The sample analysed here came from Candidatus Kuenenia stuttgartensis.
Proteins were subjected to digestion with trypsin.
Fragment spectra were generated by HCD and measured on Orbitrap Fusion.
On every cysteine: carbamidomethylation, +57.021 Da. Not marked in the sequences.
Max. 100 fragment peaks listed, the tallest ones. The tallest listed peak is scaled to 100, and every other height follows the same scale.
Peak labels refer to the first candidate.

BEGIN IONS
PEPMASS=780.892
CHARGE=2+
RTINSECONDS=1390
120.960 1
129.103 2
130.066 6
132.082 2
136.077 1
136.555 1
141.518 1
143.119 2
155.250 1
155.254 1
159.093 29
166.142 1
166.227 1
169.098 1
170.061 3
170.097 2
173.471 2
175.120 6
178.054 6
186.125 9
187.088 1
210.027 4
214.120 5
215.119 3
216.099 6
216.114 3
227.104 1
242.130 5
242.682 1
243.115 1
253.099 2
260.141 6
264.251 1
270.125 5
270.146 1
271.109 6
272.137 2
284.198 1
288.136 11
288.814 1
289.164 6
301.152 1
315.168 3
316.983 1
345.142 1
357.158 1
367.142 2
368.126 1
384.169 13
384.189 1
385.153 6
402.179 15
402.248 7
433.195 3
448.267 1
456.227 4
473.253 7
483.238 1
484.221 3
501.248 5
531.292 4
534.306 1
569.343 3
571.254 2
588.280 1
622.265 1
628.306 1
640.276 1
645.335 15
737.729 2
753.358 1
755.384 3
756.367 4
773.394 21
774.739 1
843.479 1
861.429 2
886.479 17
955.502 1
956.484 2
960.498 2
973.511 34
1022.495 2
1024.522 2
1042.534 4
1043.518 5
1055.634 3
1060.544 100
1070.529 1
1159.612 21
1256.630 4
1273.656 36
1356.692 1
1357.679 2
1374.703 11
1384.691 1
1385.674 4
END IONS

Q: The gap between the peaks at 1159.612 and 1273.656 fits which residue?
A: The match is asparagine (N): gap 114.044, residue mass 114.043.

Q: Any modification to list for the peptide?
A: Nope.

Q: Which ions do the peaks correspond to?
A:
ion	m/z
y1 +R	175.120
y2 +N	289.164
y3 +I	402.248
y4 +E	531.292
y5 +N	645.335
y6 +Q	773.394
y7 +L	886.479
y8 +S	973.511
y9 +S	1060.544
y10 +V	1159.612
y11 +N	1273.656
y12 +T	1374.703
b2 +WT	288.136
b3 +N	402.179
b4 +V	501.248
b5 +S	588.280
y2-17	272.137
y5-17	628.306
y6-18	755.384
y6-17	756.367
y8-18	955.502
y8-17	956.484
y9-18	1042.534
y9-17	1043.518
y11-17	1256.630
y12-18	1356.692
y12-17	1357.679
b2-18	270.125
b3-18	384.169
b3-17	385.153
b4-18	483.238
b4-17	484.221
b5-17	571.254
a2	260.141
a4	473.253
int(NV-28)	186.125
int(NV)	214.120
int(TN)	216.099
int(NVS)	301.152
int(TNV)	315.168
immonium W	159.093

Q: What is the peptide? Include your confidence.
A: WTNVSSLQNEINR - firm

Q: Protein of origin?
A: Strongly similar to small heat shock protein (hsp_4, A0A2C9CKA3, Kuenenia stuttgartiensis), residues 8 to 20 (other genes whose proteins hold it: 1).